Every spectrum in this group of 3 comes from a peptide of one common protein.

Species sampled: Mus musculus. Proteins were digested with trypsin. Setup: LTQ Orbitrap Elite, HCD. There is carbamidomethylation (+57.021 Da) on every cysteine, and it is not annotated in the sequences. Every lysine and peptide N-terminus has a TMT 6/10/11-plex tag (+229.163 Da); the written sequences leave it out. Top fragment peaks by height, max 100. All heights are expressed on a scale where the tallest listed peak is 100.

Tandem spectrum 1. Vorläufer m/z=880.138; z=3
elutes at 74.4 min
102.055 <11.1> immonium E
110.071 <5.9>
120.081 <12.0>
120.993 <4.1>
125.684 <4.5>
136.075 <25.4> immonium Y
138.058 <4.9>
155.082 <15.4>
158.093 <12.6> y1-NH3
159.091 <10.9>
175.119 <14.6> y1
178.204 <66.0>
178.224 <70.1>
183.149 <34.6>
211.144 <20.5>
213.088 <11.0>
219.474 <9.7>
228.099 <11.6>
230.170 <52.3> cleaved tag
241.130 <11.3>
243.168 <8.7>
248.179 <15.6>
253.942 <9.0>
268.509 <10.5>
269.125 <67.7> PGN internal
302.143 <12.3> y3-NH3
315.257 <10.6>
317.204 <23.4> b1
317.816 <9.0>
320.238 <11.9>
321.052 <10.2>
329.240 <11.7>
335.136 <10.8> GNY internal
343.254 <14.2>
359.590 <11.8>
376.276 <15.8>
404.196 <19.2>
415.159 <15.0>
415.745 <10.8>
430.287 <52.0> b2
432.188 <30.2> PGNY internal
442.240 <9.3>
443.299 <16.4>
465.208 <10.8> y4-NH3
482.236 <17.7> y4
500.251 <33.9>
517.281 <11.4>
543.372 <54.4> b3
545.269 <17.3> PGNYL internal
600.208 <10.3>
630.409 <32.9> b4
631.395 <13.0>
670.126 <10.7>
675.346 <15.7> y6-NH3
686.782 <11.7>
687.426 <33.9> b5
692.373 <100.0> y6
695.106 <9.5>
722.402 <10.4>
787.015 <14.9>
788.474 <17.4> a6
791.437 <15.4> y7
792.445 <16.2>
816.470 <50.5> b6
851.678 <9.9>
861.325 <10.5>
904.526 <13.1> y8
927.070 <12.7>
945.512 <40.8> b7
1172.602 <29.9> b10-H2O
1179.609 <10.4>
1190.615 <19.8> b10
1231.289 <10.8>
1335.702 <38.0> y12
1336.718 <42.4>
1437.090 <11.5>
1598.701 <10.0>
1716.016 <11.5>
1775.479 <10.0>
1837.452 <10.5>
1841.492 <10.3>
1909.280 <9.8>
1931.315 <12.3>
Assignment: SLLSGEETGSLPGNYLVPIYSGR
How sure: 99%

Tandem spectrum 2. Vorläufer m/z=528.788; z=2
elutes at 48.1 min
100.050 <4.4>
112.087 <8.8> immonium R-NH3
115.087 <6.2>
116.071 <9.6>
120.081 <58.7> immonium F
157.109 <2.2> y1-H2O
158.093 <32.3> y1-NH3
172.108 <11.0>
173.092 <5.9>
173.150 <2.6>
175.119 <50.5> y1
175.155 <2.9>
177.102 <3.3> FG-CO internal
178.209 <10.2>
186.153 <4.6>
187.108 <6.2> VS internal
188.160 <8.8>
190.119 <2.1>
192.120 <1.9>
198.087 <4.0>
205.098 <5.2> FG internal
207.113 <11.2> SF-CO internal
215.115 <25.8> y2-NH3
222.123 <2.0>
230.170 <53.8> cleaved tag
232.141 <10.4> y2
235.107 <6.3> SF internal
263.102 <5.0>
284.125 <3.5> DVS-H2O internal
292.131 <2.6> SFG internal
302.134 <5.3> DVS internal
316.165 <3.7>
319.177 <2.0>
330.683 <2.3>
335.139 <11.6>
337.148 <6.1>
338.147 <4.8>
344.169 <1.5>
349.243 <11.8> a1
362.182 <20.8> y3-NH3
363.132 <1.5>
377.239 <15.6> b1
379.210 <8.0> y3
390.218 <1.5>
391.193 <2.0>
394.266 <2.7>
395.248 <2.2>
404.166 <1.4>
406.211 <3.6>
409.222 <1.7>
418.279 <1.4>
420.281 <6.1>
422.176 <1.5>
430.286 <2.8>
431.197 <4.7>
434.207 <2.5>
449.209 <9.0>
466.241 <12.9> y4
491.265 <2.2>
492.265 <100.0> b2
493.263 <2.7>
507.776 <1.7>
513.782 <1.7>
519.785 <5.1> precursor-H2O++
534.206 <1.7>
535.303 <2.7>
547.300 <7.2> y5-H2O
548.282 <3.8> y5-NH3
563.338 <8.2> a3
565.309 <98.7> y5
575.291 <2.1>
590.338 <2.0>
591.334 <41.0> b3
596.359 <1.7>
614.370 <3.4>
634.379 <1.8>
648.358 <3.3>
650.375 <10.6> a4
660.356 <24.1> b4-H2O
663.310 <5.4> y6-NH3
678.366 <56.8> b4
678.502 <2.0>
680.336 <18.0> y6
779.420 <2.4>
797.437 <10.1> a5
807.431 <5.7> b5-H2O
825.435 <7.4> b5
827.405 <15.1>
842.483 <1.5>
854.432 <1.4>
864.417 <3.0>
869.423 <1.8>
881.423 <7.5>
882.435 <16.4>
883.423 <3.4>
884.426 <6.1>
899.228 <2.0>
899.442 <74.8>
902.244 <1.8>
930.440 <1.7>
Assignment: FDVSFGR
How sure: 99%

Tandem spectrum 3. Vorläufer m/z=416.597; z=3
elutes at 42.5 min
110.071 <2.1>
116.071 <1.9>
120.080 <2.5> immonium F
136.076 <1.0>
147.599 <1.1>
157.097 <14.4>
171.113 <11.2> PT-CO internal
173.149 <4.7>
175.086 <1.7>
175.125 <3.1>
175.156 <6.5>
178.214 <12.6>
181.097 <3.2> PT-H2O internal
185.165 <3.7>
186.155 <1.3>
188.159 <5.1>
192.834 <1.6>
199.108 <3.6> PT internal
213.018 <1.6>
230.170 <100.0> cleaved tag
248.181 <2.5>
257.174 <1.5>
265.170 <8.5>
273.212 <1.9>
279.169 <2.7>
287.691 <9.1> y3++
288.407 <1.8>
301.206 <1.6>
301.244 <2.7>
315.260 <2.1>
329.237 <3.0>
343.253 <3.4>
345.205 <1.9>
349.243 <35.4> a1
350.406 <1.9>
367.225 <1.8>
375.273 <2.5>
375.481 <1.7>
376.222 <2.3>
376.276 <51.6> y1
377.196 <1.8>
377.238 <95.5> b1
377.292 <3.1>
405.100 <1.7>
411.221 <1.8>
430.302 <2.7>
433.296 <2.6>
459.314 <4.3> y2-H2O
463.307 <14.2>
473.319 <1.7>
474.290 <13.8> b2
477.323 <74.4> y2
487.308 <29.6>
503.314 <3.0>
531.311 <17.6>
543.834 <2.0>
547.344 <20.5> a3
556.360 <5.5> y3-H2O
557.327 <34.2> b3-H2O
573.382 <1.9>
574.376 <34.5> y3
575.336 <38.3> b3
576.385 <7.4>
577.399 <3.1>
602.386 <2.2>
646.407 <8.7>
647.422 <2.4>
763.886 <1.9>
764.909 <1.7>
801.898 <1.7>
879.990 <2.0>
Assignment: FPTVPTK
How sure: 95%

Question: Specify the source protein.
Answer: Myomesin-1 (Myom1, Q62234).